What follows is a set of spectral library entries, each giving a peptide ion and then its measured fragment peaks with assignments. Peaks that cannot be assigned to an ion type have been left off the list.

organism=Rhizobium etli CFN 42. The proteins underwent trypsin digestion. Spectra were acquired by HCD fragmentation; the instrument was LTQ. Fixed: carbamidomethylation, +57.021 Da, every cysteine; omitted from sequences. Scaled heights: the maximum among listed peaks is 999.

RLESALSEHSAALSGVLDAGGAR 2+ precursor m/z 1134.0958
157.108	38	y1-H2O+
175.119	149	y1+
270.192	16	b2+
360.197	24	y4+
399.236	117	b3+
431.237	999	y5+
546.263	15	y6+
670.388	36	b6+
757.420	14	b7+
804.924	31	b16++
858.469	14	a8+
886.463	193	b8+
902.469	40	y10+
918.974	37	b18++
1015.553	35	y11+
1023.527	40	b9+
1047.534	16	y22-NH3++
1056.038	17	y22++
1056.543	31	y22++ M+1
1086.593	16	y12+
1110.560	31	b10+
1125.088	251	precursor-H2O++
1125.582	923	precursor-NH3++
1157.626	34	y13+
1244.657	52	y14+
1252.634	29	b12+
1365.712	48	b13+
1381.718	171	y15+
1597.796	33	y17+
1710.867	15	y18+
1781.900	14	y19+
1819.925	28	b18-NH3+
1836.946	368	b18+
1868.949	34	y20+
1869.953	50	y20+ M+1
Confidence: near certain, 99%

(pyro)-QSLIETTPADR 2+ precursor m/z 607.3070
175.119	648	y1+
312.155	95	b3+
397.246	404	a4+
425.240	241	b4+
458.237	624	y4+
559.283	267	y5+
660.333	828	y6+
771.366	255	y7-H2O+
789.375	999	y7+
Confidence: near certain, 99%

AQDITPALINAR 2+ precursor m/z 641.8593
175.119	51	y1+
183.077	123	b2-NH3+
200.103	246	b2+
201.124	33	internal DI-CO
215.139	21	internal IT
229.119	25	internal DI
244.094	66	internal QD
298.104	75	b3-NH3+
312.156	28	internal DIT-H2O
315.131	448	b3+
330.167	63	internal DIT
357.178	21	internal QDI
360.200	36	y3+
377.733	38	y7++
400.220	79	a4+
428.215	45	b4+
473.284	49	y4+
501.268	25	a5+
511.251	20	b5-H2O+
529.263	63	b5+
586.369	33	y5+
657.405	34	y6+
737.435	22	y7-NH3+
754.459	999	y7+
855.507	579	y8+
968.591	176	y9+
1083.618	488	y10+
Confidence: near certain, 99%

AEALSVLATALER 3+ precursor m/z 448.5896
157.134	253	internal AL-CO
159.113	165	internal SV-CO
173.093	654	a2+
175.119	354	y1+
185.129	191	internal AL
187.108	93	internal SV
201.087	552	b2+
201.123	43	internal LS
215.140	72	internal LE-CO
243.135	36	internal LE
254.151	163	internal ALS-H2O
272.125	350	b3+
272.160	104	internal ALS
282.182	97	internal LSV-H2O
287.136	80	y2-NH3+
300.192	57	internal LSV
304.162	174	y2+
314.171	46	internal EAL
321.682	73	y6-H2O++
357.214	72	a4+
371.230	44	internal ALSV
378.225	98	y7-H2O++
385.210	63	b4+
400.220	61	y3-NH3+
417.246	550	y3+
454.231	109	b5-H2O+
472.240	79	b5+
488.284	699	y4+
553.299	230	b6-H2O+
571.310	136	b6+
589.332	992	y5+
642.358	396	y6-H2O+
660.369	999	y6+
666.384	48	b7-H2O+
773.453	302	y7+
854.511	76	y8-H2O+
872.519	65	y8+
941.544	187	y9-H2O+
959.552	121	y9+
Confidence: near certain, 99%

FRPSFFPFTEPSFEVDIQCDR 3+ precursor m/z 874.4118
120.081	480	imm. F
175.119	309	y1+
185.093	226	internal PS
277.120	133	internal FE
287.151	160	b2-NH3+
304.179	136	b2+
314.151	142	internal PSF-H2O
332.161	133	internal PSF
440.230	128	b7++
450.178	185	y3+
461.204	218	internal EPSF
578.237	325	y4+
683.309	266	y11++
691.321	554	y5+
754.407	382	a6+
782.400	925	b6+
806.348	899	y6+
905.416	633	y7+
998.533	196	a8+
1026.521	302	b8+
1034.455	465	y8+
1109.557	242	b9-H2O+
1127.569	225	b9+
1181.528	296	y9+
1228.617	459	a10+
1256.612	999	b10+
1268.561	335	y10+
1365.614	984	y11+
Confidence: near certain, 99%